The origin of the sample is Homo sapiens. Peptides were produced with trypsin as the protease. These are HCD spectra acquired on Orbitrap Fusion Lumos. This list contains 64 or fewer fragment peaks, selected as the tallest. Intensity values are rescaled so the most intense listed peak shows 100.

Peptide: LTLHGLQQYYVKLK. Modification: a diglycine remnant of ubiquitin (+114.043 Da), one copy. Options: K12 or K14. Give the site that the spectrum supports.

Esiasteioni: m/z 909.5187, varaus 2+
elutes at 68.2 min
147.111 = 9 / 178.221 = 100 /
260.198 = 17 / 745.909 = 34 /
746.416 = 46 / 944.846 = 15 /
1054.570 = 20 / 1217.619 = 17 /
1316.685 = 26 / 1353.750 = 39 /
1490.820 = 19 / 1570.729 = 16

LTLHGLQQYYVK(gg)LK, modified at K12. Agreement with y1 at 147.111 and y2 at 260.198 is found for K12 but not for K14.

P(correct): 0.99
Identified fragments: 147.111 [y1], 260.198 [y2], 745.909 [y11++], 746.416 [b7-NH3], 1054.570 [b9], 1217.619 [b10], 1316.685 [b11], 1353.750 [y10], 1490.820 [y11]